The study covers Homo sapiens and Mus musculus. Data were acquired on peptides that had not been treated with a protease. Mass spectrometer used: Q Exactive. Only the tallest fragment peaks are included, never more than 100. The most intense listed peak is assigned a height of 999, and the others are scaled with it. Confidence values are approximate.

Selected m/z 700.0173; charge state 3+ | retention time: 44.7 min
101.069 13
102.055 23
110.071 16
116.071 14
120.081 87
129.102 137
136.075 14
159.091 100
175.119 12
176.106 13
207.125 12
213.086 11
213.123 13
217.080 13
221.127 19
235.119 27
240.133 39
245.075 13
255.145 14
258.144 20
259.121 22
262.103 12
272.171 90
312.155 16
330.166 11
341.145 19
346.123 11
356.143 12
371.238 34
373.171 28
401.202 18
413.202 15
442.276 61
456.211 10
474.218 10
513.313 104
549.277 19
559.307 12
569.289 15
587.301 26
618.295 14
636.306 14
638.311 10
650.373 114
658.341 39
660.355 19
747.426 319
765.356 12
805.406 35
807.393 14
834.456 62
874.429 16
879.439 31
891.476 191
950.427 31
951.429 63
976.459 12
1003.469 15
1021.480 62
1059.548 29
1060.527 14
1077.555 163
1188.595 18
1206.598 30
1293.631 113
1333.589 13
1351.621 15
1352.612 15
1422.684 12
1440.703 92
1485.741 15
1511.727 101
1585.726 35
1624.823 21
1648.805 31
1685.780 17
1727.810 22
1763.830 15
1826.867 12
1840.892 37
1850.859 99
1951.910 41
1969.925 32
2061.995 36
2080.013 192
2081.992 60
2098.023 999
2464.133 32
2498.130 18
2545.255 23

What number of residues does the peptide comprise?
19 amino acid residues.

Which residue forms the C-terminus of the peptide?
R, that is, arginine.

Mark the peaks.
102.055 imm E; 110.071 imm H; 120.081 imm F; 159.091 imm W; 175.119 y1+; 207.125 internal-PH-CO; 217.080 internal-DT; 235.119 internal-PH; 240.133 b2-H2O+; 245.075 internal-ED; 255.145 y2-NH3+; 258.144 b2+; 272.171 y2+; 312.155 internal-DTL-H2O; 330.166 internal-DTL; 346.123 internal-EDT; 356.143 b3-NH3+; 371.238 y3+; 373.171 b3+; 401.202 internal-DTLA; 442.276 y4+; 456.211 b4-H2O+; 474.218 b4+; 513.313 y5+; 559.307 a5+; 569.289 b5-H2O+; 587.301 b5+; 638.311 y12-H2O++; 650.373 y6+; 658.341 b6+; 747.426 y7+; 805.406 b7+; 834.456 y8+; 874.429 b8-H2O+; 891.476 y9+; 976.459 y18-H2O++; 1003.469 b9-H2O+; 1021.480 b9+; 1059.548 y10-H2O+; 1060.527 y10-NH3+; 1077.555 y10+; 1188.595 y11-H2O+; 1206.598 y11+; 1293.631 y12+; 1351.621 b12+; 1422.684 y13-H2O+; 1440.703 y13+; 1511.727 y14+; 1585.726 b14+; 1624.823 y15+; 1727.810 b16+; 1826.867 b17+; 1840.892 y17+; 1951.910 y18-H2O+; 1969.925 y18+; 2098.023 prec+

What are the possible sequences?
KEDTLAFSEWGSPHAAVPR (very high)

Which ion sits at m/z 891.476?
For m/z 891.476, the assignment is y9+: the last 9 residues (GSPHAAVPR), charge 1+.